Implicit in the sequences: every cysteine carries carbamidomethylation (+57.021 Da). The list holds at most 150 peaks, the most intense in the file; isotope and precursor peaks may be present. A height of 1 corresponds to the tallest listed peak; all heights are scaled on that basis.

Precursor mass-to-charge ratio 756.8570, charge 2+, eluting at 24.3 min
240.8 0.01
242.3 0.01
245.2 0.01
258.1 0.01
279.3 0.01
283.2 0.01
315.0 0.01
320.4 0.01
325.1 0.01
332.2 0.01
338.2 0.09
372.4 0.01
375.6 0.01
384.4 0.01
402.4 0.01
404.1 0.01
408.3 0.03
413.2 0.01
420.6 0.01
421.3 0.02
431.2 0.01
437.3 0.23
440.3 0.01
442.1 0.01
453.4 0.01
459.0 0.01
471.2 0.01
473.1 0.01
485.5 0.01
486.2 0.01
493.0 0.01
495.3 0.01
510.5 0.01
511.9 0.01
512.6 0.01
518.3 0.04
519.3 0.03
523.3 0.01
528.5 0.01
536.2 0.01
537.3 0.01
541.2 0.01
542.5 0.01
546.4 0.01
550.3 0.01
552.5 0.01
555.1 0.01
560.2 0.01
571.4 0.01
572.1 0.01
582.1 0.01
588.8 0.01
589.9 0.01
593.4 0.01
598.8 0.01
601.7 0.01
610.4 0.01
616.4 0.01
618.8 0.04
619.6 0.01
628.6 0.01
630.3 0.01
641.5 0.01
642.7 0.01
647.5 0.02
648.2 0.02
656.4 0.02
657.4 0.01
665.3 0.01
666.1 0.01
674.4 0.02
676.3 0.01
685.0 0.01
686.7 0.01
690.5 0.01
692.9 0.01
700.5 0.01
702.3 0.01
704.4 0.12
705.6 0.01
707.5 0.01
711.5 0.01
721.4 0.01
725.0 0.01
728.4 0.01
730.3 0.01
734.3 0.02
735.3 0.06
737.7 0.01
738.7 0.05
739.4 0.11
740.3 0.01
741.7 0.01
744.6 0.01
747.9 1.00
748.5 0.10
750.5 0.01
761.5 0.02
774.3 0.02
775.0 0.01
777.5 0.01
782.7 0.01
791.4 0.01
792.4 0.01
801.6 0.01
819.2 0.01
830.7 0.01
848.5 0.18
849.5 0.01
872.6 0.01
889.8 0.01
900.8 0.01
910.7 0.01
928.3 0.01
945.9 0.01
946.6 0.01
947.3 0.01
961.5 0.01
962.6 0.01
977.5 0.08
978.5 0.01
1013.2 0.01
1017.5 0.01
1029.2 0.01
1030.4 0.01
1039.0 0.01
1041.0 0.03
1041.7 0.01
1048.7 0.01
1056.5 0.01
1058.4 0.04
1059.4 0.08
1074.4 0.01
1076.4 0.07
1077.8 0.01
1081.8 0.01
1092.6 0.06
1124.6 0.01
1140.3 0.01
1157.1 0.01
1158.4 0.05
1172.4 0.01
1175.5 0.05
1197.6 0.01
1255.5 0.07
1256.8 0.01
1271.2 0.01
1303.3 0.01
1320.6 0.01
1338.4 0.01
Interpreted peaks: y2 at 338.2, y3 at 437.3, b4-H2O at 518.3, y6 at 704.4, y6 M+1 at 705.6, b6-H2O at 734.3, b6-NH3 at 735.3, parent-H2O^2 at 747.9, y7 at 761.5, y8 at 848.5, y8 M+1 at 849.5, y9 at 977.5, y9 M+1 at 978.5, b10-H2O at 1058.4, b10-NH3 at 1059.4, b10 at 1076.4, y10 at 1092.6, b11-NH3 at 1158.4, b11 at 1175.5, y11 at 1255.5
Candidate peptides: {"QEYDESGPGIVYR": "99%"}
PTMs: none
Formula: C66H97N17O24
Error: +6.7 ppm
Matched intensity: 66%
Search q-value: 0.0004
From protein: Actin (act1, P10989)
Residues: 360-372
Taxon: Schizosaccharomyces pombe

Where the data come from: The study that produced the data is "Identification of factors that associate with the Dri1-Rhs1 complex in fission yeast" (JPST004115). Sampled organism(s): Schizosaccharomyces pombe. Protease: trypsin. Spectra were acquired on LTQ Orbitrap. Fragment m/z values are accurate only to about 0.5.